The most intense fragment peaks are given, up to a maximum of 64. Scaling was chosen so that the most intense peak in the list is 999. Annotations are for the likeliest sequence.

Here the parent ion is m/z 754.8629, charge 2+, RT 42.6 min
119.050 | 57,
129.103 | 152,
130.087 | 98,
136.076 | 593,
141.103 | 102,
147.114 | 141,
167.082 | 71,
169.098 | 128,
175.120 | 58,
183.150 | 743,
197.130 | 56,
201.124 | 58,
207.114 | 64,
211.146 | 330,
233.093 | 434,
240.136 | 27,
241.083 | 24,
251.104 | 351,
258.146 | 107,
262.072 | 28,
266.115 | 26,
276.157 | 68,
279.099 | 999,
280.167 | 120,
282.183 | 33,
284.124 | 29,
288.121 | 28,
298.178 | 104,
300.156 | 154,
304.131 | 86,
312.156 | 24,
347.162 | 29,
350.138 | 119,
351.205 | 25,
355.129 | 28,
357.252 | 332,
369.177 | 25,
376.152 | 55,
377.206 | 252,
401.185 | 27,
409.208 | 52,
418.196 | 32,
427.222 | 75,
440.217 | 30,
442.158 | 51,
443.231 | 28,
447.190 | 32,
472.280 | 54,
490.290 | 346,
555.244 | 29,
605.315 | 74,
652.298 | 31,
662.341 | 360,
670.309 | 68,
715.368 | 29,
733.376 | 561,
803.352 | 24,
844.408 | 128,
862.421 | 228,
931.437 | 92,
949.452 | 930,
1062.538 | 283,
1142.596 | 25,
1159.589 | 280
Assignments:
y1: 147.114
y2: 276.157
y3: 377.206
y4: 490.290
y5: 605.315
y6: 662.341
y7: 733.376
y8: 862.421
y9: 949.452
y10: 1062.538
y11: 1159.589
b2: 279.099
b3: 350.138
b4: 447.190
y1-H2O: 129.103
y1-NH3: 130.087
y2-H2O: 258.146
y4-H2O: 472.280
y7-H2O: 715.368
y8-H2O: 844.408
y9-H2O: 931.437
a2: 251.104
internal-AP-CO: 141.103
internal-AP: 169.098
internal-PL-CO: 183.150
internal-LS: 201.124
internal-PL: 211.146
internal-PLS-H2O: 280.167
internal-APL: 282.183
internal-DAP: 284.124
internal-SEA: 288.121
internal-PLS: 298.178
internal-PLSE: 427.222
imm(Y): 136.076
Proposed sequence: YDAPLSEAGDLTEK [99%]
Modifications: none
Monoisotopic mass: 1507.7042 Da
Precursor error: +4.7 ppm
Backbone bonds with an ion: 12 of 13
Protein match: Beta-galactosidase (GLB1, P16278)
Protein's organism: Homo sapiens
Neutral mass: 1507.711 Da

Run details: In terms of species, the sample is from Homo sapiens. The technique used to fragment the peptides was HCD.